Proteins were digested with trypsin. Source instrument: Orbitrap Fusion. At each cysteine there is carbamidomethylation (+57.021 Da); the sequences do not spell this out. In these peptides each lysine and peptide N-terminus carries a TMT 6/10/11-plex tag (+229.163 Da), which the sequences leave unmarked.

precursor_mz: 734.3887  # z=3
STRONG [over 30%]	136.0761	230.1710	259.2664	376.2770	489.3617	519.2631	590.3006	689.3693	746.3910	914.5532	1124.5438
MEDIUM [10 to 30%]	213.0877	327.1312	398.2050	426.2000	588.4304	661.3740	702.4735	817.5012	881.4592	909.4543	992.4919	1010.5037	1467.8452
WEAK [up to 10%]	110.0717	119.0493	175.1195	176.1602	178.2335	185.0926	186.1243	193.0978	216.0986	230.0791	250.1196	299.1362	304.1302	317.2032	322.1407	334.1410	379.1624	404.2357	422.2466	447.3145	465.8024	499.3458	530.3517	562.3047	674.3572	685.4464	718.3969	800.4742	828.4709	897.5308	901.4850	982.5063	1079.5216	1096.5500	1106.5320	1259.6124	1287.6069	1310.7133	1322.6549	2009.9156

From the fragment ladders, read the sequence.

The precursor ion (m/z 734.3887, charge 3+) has a neutral mass of 2200.144 Da.

y ladder (C-terminus first), start = water + proton (19.018):
y1 376.2770: +357.2592 = K(+229.16)
y2 489.3617: +113.0847 = L/I
y3 588.4304: +99.0687 = V
y4 702.4735: +114.0431 = N
y5 817.5012: +115.0277 = D
y6 914.5532: +97.0520 = P
Gap from the last y ion to MH+: 1286.60 = a gap of unknown composition

Reading from the N-terminal end, the b series starts at a proton (1.007):
b1 317.2032: +316.1959 = S with the terminal +229.16
b2 404.2357: +87.0325 = S
b3 519.2631: +115.0274 = maybe D
b4 590.3006: +71.0375 = A
b5 689.3693: +99.0687 = V
b6 746.3910: +57.0217 = G
b7 909.4543: +163.0633 = Y
b8 1010.5037: +101.0494 = T
b9 1124.5438: +114.0401 = N
b10 1287.6069: +163.0631 = Y

These singly charged ions give only part of the sequence: SS(115.0274 Da)AVGYTNYPDNVLK. Leu and Ile weigh the same, so both are written L.

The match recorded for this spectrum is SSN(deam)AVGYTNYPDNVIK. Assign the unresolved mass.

115.0274 Da is N(deam), whose residues add up to 115.027.
Whole peptide: calculated 2200.142 Da, measured 2200.144.

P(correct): 0.99
Labelled peaks: y2 489.3617, b3 519.2631, b6 746.3910, imm Y 136.0761, y1 376.2770, y6 914.5532, b4 590.3006, b5 689.3693, cleaved tag 230.1710, b9 1124.5438, b7 909.4543, internal PDN 327.1312, y4 702.4735, y5 817.5012, a7 881.4592, b8-H2O 992.4919, y3 588.4304, b8 1010.5037, a5 661.3740, internal PD 213.0877, internal PDNV 426.2000, internal GYT-H2O 304.1302, b2 404.2357, internal TN 216.0986, b10 1287.6069, a9 1096.5500, b1 317.2032, y5-NH3 800.4742, internal PD-CO 185.0926, y6-NH3 897.5308, b9-H2O 1106.5320, a10 1259.6124, a8 982.5063, a4 562.3047, a6 718.3969, internal DN 230.0791, internal YTN 379.1624, internal GYT 322.1407, y4-NH3 685.4464